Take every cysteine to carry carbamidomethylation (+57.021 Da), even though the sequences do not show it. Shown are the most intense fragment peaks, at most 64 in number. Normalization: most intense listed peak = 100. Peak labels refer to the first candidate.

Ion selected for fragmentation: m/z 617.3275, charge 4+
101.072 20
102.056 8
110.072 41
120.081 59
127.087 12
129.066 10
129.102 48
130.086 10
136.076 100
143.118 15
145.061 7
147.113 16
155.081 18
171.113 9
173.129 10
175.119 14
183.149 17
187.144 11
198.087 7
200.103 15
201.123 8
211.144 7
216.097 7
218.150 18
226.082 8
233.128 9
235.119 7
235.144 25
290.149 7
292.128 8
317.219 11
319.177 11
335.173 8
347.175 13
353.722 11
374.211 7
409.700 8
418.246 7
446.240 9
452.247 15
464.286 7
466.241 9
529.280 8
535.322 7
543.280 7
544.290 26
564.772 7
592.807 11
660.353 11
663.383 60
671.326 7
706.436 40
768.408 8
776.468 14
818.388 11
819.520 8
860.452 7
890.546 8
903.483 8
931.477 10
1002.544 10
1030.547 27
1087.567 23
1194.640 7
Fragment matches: 147.113 [y1]; 218.150 [y2]; 317.219 [y3]; 464.286 [y4]; 535.322 [y5]; 663.383 [y7]; 776.468 [y8]; 768.408 [y15^2]; 671.326 [b5]; 818.388 [b6]; 409.700 [b6^2]; 931.477 [b7]; 466.241 [b7^2]; 1030.547 [b8]; 1087.567 [b9]; 544.290 [b9^2]; 592.807 [b10^2]; 129.102 [y1-H2O]; 130.086 [y1-NH3]; 201.123 [y2-NH3]; 235.144 [a2]; 903.483 [a7]; 1002.544 [a8]; 127.087 [int GP-CO]; 129.066 [int GA]; 143.118 [int IG-CO]; 155.081 [int GP]; 171.113 [int IG]; 198.087 [int NT-H2O]; 200.103 [int GAA]; 216.097 [int NT]; 290.149 [int AAF]; 292.128 [int YQ]; 101.072 [imm Q]; 110.072 [imm H]; 120.081 [imm F]; 136.076 [imm Y]
Proposed peptide: YVHDRFLVGPYQNTIGAAFVAK (0.99)
Mods: none; Elemental formula: C116H172N30O30; Error: -1.9 ppm; Share of listed intensity explained: 72%; Protein: Ras-related protein Rab-24 (RAB24, Q969Q5); Protein positions: 27-48; Species: Homo sapiens; Precursor neutral mass: 2465.281 Da

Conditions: The sample under study is from Homo sapiens. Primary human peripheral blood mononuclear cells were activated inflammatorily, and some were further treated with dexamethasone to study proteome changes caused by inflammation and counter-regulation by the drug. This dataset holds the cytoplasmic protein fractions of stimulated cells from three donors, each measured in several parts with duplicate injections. Sample conditions: material: peripheral blood mononuclear cells; treatment: inflammatory stimulation; extract: cytoplasmic protein fraction; method: Q Exactive, shotgun LC-MS/MS. The proteins underwent trypsin digestion. MS/MS fragmentation: HCD.